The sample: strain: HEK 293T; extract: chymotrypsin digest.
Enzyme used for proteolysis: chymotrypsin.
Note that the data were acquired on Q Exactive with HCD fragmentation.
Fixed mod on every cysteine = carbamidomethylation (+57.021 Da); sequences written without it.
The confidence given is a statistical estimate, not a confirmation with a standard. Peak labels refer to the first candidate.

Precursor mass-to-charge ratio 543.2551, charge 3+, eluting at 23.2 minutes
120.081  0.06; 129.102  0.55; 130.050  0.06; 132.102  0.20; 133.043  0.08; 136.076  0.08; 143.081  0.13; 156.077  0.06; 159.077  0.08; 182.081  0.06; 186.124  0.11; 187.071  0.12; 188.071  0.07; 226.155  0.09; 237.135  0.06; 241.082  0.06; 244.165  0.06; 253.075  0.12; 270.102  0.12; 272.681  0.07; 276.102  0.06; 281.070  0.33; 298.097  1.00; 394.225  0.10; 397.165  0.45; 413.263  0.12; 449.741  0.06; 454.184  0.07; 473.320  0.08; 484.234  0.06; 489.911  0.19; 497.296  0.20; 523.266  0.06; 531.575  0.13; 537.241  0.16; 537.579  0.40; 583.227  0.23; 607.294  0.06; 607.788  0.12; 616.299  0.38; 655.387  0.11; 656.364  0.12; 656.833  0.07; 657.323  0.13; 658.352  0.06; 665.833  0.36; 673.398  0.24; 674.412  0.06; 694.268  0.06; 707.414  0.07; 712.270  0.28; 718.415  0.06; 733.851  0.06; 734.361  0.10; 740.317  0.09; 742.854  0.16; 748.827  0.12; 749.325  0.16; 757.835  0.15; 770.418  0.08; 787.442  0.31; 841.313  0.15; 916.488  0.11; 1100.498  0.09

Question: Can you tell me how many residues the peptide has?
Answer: Number of residues: 14.

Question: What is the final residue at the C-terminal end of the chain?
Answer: It is leucine or isoleucine (L/I).

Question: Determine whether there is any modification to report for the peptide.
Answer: Modifications to report: none.

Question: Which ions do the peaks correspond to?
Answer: [(132.10, "y1 +L"), (473.32, "y4 +RGK"), (272.68, "y5^2+ +A"), (673.40, "y6 +E"), (787.44, "y7 +N"), (394.23, "y7^2+"), (916.49, "y8 +E"), (523.27, "y9^2+ +E"), (616.30, "y11^2+ +GE"), (665.83, "y12^2+ +V"), (734.36, "y13^2+ +H"), (489.91, "y13^3+"), (298.10, "b2 +CH"), (397.17, "b3 +V"), (454.18, "b4 +G"), (583.23, "b5 +E"), (712.27, "b6 +E"), (841.31, "b7 +E"), (748.83, "b13^2+"), (655.39, "y6-H2O"), (770.42, "y7-NH3"), (449.74, "y8-H2O^2+"), (607.29, "y11-H2O^2+"), (607.79, "y11-NH3^2+"), (656.83, "y12-H2O^2+"), (657.32, "y12-NH3^2+"), (740.32, "b13-NH3^2+"), (133.04, "a1"), (270.10, "a2"), (537.58, "parent-NH3^3+"), (159.08, "internal GE-CO"), (186.12, "internal GK"), (187.07, "internal GE"), (237.14, "internal HV"), (413.26, "internal ARGK"), (749.33, "b13^2+ 13C")]

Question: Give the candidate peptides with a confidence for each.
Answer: CHVGEEENEARGKL (0.99)